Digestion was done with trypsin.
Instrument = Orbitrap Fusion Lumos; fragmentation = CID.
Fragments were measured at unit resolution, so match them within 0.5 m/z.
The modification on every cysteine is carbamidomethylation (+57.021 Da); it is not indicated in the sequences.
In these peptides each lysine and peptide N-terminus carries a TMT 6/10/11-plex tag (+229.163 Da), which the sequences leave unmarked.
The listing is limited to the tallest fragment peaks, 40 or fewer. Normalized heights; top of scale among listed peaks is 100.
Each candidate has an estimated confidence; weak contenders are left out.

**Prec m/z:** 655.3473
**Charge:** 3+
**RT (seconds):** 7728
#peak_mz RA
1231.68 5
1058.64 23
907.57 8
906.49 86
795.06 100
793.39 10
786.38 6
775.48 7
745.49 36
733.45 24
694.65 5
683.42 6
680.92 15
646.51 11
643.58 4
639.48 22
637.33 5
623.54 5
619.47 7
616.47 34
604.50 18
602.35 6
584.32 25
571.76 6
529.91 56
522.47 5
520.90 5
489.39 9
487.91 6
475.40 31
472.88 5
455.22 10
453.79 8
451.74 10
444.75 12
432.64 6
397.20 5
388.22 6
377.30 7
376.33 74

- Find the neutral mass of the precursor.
  The expression (m/z − 1.00728) × 3 evaluates to 1963.020 Da.

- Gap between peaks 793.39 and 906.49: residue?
  With a residue mass of 113.08, leucine or isoleucine (L/I) matches the gap of 113.10.

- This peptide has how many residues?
  A total of 13 residues.

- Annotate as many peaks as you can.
  y1+ 376.33, y2+ 475.40, y3+ 604.50, y4+ 733.45, y7+ 1058.64, y7++ 529.91, b5+ 793.39, b6+ 906.49, b6++ 453.79, b9+ 1231.68, b9++ 616.47, b10++ 680.92, b11++ 745.49, b12++ 795.06, y7-H2O++ 520.90, b5-H2O+ 775.48, b6-H2O++ 444.75, y1+ M+1 377.30, b6+ M+1 907.57

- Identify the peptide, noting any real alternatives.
  CAMNSLPDIEEVK - 0.99

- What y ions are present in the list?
  y1, y2, y3, y4 and y7.

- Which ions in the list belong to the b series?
  b5, b6, b9, b10, b11 and b12.

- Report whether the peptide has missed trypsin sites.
  There are none.

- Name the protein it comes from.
  Interferon regulatory factor 1 (IRF1, P10914), residues 83 to 95 (not unique: other genes encoding it, 1).